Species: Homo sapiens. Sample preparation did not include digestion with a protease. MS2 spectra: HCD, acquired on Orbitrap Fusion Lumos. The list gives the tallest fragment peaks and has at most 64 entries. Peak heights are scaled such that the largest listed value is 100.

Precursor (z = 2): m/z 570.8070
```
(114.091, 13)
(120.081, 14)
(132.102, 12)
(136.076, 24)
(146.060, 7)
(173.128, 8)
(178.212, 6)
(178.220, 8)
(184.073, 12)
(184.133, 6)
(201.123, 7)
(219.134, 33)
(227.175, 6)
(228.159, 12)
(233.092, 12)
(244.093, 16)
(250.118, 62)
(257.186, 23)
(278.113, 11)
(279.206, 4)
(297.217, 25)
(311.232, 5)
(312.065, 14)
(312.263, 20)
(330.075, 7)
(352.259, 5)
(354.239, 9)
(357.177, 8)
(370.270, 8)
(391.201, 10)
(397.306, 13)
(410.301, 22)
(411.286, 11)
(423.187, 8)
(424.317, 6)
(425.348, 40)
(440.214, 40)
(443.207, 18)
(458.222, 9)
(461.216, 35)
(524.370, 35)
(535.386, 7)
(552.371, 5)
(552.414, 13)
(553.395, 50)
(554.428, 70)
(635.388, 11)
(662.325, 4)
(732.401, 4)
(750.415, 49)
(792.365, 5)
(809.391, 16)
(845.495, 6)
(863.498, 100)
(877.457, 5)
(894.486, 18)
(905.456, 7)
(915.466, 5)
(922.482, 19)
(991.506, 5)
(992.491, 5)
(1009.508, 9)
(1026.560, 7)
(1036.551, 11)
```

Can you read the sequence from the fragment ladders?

At charge 2+, a precursor m/z of 570.8070 gives a neutral mass of 1139.599 Da.

y ladder, read from the C-terminal end, beginning with water plus a proton (19.018):
y1 132.102: +113.084 = L/I
y2 219.134: +87.032 = S
y ion 635.388: +416.254 = a gap of unknown composition
y ion 750.415: +115.027 = D
y ion 863.498: +113.083 = L/I
y ion 1026.560: +163.062 = Y
Step from the final y ion to the whole peptide (MH+): 114.05 = N

With a proton (1.007) as the starting point, the b ladder from the N-terminus reads:
b2 278.113: +277.106 = a gap, perhaps N + Y
b3 391.201: +113.088 = L/I
b5 662.325: +271.124 = a gap, perhaps D + R
b6 809.391: +147.066 = F
b7 922.482: +113.091 = L/I
b8 1009.508: +87.026 = S
Step from the final b ion to the whole peptide (MH+ - H2O): 113.09 = L/I

Joining the ladders at b 662.325 and y 635.388: 156.10 = R

With a calculated mass of 1139.598 Da, NYLDRFLSL is the matched peptide. The mass differences alone cannot distinguish L from I.

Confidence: almost certain
Explained peaks: 114.091 y1-18, 120.081 imm. F, 132.102 y1, 136.076 imm. Y, 201.123 y2-18, 219.134 y2, 250.118 a2, 278.113 b2, 391.201 b3, 635.388 y5, 662.325 b5, 732.401 y6-18, 750.415 y6, 792.365 b6-17, 809.391 b6, 845.495 y7-18, 863.498 y7, 894.486 a7, 905.456 b7-17, 922.482 b7, 991.506 b8-18, 992.491 b8-17, 1009.508 b8, 1026.560 y8